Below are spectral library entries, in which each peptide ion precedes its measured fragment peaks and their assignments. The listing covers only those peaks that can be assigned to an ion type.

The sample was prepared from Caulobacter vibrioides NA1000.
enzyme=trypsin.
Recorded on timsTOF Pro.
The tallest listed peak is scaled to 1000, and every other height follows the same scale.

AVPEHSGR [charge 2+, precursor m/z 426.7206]
302.144 (11) "y3-NH3"
319.172 (106) "y3"
364.163 (16) "internal PEH"
439.205 (42) "y4-NH3"
451.193 (20) "internal PEHS"
456.230 (397) "y4"
567.262 (78) "y5-H2O"
568.246 (26) "y5-NH3"
585.273 (285) "y5"
664.305 (70) "y6-H2O"
682.326 (1000) "y6"
Certainty: 99%

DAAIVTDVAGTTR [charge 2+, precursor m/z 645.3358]
187.070 (21) "b2"
258.108 (375) "b3"
276.167 (21) "y2"
329.184 (44) "internal VAGT"
343.197 (140) "a4"
371.192 (440) "b4"
377.211 (22) "y3"
434.239 (182) "y4"
470.262 (161) "b5"
505.273 (234) "y5"
507.778 (30) "y10-H2O(2+)"
516.792 (27) "y10(2+)"
517.296 (28) "y10(2+) isotope"
553.300 (53) "b6-H2O"
571.306 (104) "b6"
604.343 (175) "y6"
636.836 (36) "p-NH3(2+)"
686.330 (87) "b7"
719.371 (157) "y7"
785.404 (39) "b8"
820.414 (734) "y8"
901.482 (66) "y9-H2O"
919.483 (1000) "y9"
1032.557 (118) "y10"
1103.595 (61) "y11"
Certainty: 99%

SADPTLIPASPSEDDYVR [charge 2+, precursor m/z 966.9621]
312.194 (46) "internal PTL"
425.275 (54) "internal PTLI"
427.217 (16) "internal DPTL"
437.251 (20) "y3"
454.191 (46) "b5-H2O"
472.207 (44) "b5"
552.277 (20) "y4"
567.276 (177) "b6-H2O"
585.287 (376) "b6"
609.276 (11) "y11-H2O(2+)"
670.378 (59) "a7"
680.359 (140) "b7-H2O"
698.370 (1000) "b7"
883.367 (11) "y7"
953.491 (52) "b10"
980.422 (57) "y8"
1067.464 (27) "y9"
1138.501 (14) "y10"
1235.555 (646) "y11"
1348.642 (26) "y12"
1659.827 (92) "y15"
1932.914 (273) "p"
Certainty: 99%

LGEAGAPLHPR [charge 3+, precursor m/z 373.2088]
258.108 (76) "internal GEA"
272.167 (185) "y2"
300.154 (46) "b3"
310.187 (77) "y5(2+)"
348.202 (47) "internal PLH"
409.229 (297) "y3"
419.238 (41) "internal APLH"
505.293 (54) "y4-NH3"
522.316 (293) "y4"
602.336 (62) "y5-NH3"
619.366 (1000) "y5"
673.377 (18) "y6-NH3"
747.424 (201) "y7"
801.430 (18) "y8-NH3"
818.467 (170) "y8"
Certainty: 99%